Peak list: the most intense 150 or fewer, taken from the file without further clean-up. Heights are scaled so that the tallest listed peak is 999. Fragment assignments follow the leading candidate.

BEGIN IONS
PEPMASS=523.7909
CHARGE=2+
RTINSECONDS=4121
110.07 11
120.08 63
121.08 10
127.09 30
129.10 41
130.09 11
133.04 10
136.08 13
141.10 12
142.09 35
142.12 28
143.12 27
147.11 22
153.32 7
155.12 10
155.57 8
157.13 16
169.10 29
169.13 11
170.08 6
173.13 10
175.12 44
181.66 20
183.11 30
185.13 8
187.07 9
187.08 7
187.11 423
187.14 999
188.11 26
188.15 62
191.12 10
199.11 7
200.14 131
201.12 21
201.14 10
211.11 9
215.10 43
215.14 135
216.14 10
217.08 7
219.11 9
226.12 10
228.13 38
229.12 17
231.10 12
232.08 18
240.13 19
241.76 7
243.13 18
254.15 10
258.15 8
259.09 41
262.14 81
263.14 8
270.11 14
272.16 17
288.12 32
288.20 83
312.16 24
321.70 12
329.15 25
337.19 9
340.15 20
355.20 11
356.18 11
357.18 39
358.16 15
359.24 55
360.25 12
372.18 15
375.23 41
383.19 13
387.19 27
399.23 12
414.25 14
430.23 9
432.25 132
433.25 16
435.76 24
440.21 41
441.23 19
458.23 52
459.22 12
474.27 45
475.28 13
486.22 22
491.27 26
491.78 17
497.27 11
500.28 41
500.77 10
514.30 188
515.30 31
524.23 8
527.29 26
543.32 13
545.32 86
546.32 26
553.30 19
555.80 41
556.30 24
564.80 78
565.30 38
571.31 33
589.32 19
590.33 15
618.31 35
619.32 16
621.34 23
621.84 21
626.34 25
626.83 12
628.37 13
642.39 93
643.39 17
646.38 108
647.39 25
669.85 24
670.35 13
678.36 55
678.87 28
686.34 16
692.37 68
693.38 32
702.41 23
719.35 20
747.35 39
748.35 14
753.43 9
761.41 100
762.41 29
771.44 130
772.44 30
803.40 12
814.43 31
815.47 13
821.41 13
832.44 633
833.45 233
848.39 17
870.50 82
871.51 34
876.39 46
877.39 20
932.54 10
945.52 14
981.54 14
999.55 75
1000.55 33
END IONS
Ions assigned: 147.11: y1, 262.14: y2, 375.23: y3, 432.25: y4, 646.38: y6, 761.41: y7, 832.44: y8, 945.52: y9, 215.14: b2, 129.10: y1-H2O, 130.09: y1-NH3, 628.37: y6-H2O, 814.43: y8-H2O, 383.19: b4-H2O, 187.14: a2, 157.13: internal IA-CO, 185.13: internal IA, 187.07: internal AD, 201.12: internal ID-CO, 217.08: internal DT, 229.12: internal ID, 254.15: internal TLG-H2O, 270.11: internal ADT-H2O, 272.16: internal TLG, 288.12: internal ADT, 387.19: internal DTLG, 399.23: internal LGID, 188.15: a2 isotope, 216.14: b2 isotope, 263.14: y2 isotope, 433.25: y4 isotope, 647.39: y6 isotope, 762.41: y7 isotope, 833.45: y8 isotope
Peptide call: TIADTLGIDK
ID confidence: high
Calculated monoisotopic mass: 1045.5655 Da
Share of listed intensity explained: 44%
Cleavages seen: 8 of 9
Measured neutral mass: 1045.567 Da
Order taken from the database: T5-L6
Likely interfering peptide: DVNIEEVEKPELR (3+, m/z 523.94): 175.12: y1, 215.10: b2, 288.20: y2, 329.15: b3, 514.30: y4, 642.39: y5, 771.44: y6, 870.50: y7, 999.55: y8

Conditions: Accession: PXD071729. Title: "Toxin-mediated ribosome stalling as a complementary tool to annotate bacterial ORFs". Origin (species): Mycobacterium tuberculosis H37Rv. The proteins were cleaved with trypsin. Measurements were performed with Orbitrap Eclipse as the instrument.